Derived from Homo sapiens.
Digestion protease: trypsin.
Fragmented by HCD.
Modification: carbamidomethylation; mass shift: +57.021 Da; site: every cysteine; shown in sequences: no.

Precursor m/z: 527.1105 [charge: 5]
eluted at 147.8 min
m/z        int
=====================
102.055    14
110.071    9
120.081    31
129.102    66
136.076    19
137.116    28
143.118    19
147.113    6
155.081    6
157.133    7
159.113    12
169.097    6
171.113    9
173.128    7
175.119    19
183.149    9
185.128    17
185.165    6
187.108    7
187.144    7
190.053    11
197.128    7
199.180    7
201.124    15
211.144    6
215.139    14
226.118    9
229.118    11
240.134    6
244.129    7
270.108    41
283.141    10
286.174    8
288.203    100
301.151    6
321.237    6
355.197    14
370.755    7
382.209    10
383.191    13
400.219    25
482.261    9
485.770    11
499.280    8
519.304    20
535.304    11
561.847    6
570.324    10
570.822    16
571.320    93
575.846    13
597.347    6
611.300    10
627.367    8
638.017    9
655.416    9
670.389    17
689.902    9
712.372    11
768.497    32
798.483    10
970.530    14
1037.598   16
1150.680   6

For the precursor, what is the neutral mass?
2630.516 Da. Working: subtract the proton mass 1.00728 from the m/z, then multiply by 5.

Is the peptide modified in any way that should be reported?
None.

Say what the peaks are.
175.119 is y1, 288.203 is y2, 571.320 is y5, 670.389 is y6, 798.483 is y7, 970.530 is y9, 485.770 is y9++, 535.304 is y10++, 570.822 is y11++, 627.367 is y12++, 768.497 is b7, 1037.598 is b10, 519.304 is b10++, 1150.680 is b11, 575.846 is b11++, 689.902 is b13++, 270.108 is int(PGD), 301.151 is int(GDK), 383.191 is int(PGDI), 400.219 is int(VGDK), 482.261 is int(PGDIV), 611.300 is int(PGDIVE), 102.055 is Imm-E

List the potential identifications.
IKAKDIVPGDIVEIAVGDKVPADIR - 98%

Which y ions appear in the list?
y1, y2, y5, y6, y7, y9, y10, y11 and y12.

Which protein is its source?
Sarcoplasmic/endoplasmic reticulum calcium ATPase 2 (ATP2A2, P16615), residues 140 to 164.

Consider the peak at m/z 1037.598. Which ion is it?
The peak at m/z 1037.598 comes from b10, that is, the first 10 residues (IKAKDIVPGD), charge 1+.

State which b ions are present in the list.
b7, b10, b11 and b13.